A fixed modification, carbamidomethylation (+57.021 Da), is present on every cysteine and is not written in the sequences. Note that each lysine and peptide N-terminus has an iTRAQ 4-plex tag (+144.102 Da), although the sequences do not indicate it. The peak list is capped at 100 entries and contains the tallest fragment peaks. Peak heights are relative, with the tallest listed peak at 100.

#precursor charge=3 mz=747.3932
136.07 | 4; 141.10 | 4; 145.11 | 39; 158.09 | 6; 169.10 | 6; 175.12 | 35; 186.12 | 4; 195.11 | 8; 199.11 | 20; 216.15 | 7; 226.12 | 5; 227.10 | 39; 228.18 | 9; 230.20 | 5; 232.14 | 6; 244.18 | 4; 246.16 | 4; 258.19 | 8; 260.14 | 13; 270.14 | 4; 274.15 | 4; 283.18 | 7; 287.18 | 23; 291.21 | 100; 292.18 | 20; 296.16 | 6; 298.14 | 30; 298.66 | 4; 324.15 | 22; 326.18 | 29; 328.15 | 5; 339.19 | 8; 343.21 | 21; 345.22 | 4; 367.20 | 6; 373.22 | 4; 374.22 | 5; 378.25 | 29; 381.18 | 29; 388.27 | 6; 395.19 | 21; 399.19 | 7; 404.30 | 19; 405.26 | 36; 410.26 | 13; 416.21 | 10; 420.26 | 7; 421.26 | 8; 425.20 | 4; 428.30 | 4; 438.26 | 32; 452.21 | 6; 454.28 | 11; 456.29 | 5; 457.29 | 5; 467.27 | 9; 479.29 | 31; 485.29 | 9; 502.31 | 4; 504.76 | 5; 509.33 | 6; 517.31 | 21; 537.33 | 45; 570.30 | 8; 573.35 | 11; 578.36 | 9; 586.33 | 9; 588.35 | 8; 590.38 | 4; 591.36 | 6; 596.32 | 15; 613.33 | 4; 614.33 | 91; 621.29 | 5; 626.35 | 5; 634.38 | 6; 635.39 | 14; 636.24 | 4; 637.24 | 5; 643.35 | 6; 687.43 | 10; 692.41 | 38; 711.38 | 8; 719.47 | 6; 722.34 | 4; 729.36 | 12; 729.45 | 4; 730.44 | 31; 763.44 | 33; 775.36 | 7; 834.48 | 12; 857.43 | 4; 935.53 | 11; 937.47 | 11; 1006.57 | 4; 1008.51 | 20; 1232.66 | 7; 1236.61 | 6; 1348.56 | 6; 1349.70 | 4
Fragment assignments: intact tag at 145.11, b1 at 216.15, int APT at 270.14, b2 at 287.18, y1 at 291.21, int PEA at 298.14, int EPP at 324.15, int PTE at 328.15, y7-H2O(2+) at 373.22, y2 at 378.25, int PPEA at 395.19, int APTE at 399.19, int PTEP at 425.20, a4 at 457.29, b4-H2O at 467.27, y3 at 479.29, b4 at 485.29, y4 at 578.36, a5 at 586.33, b5-H2O at 596.32, b5 at 614.33, int PPEAPE at 621.29, y5 at 635.39, y6 at 692.41, b6 at 711.38, y7 at 763.44, y8 at 834.48, y9 at 935.53, b8 at 937.47, y10 at 1006.57, b9 at 1008.51, y12 at 1232.66
Best candidate: AAPTEPPEAPEATAAGGVTSK (0.99)
PTMs: only the fixed ones; Molecular formula: C91[13C]6H158N24[15N]2O34; Share of listed intensity explained: 47%; Protein: Triokinase/FMN cyclase (Tkfc, Q8VC30); Position in protein: 352-372; Order taken from the database: P3-T4, P7-E8, P10-E11

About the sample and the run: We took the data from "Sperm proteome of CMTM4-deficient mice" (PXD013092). Source organism: Mus musculus. The sample was digested using trypsin. Instrument | Q Exactive.